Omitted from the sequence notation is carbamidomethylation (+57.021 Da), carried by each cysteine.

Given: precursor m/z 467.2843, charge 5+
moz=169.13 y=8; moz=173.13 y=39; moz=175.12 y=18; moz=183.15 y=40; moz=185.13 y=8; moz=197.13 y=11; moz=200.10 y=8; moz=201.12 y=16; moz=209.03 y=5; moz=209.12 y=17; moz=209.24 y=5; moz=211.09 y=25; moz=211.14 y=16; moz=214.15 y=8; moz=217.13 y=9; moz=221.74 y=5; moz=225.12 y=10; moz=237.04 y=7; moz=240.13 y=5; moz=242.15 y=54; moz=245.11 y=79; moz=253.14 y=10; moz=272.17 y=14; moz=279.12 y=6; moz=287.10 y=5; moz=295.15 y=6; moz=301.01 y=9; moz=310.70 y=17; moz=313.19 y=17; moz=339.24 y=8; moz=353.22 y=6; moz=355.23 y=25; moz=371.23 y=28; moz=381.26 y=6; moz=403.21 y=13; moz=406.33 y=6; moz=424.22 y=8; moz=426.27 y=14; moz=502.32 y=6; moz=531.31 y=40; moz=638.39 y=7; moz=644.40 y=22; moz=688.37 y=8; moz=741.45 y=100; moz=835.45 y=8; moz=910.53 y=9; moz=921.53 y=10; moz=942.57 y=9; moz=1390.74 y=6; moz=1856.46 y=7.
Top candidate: IQLAQPIKELGTVTVPIKMPR (prob. 90%)
Mods: none | Cleavages seen: 9 of 20 | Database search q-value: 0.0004 | Protein match: Large ribosomal subunit protein bL9 (rplI, A0A0K2G6G8) | Organism: Nitrospira moscoviensis | Neutral mass: 2331.385 Da
What each peak is:
m/z 169.13: internal VP-CO
m/z 173.13: internal TV-CO
m/z 175.12: y1
m/z 183.15: internal PI-CO
m/z 185.13: internal LA
m/z 197.13: internal VP
m/z 200.10: internal AQ
m/z 201.12: internal TV
m/z 211.14: internal PI
m/z 214.15: a2
m/z 225.12: b2-NH3
m/z 242.15: b2
m/z 272.17: y2
m/z 313.19: internal QLA
m/z 339.24: internal PIK
m/z 355.23: b3
m/z 371.23: y6 2+
m/z 403.21: y3
m/z 426.27: b4
m/z 531.31: y4
m/z 638.39: internal PIKELG
m/z 644.40: y5
m/z 741.45: y6

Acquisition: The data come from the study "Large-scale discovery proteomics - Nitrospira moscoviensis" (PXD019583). The analysed material came from Nitrospira moscoviensis. Experimental condition: strain: M-1; genome: NZ_CP011801.1; material: cells; medium: NOB mineral salts medium with nitrite; setting: membrane bioreactor, steady state; extract: membrane protein fraction (DDM solubilised). Proteins were digested with trypsin. Data acquired on Q Exactive.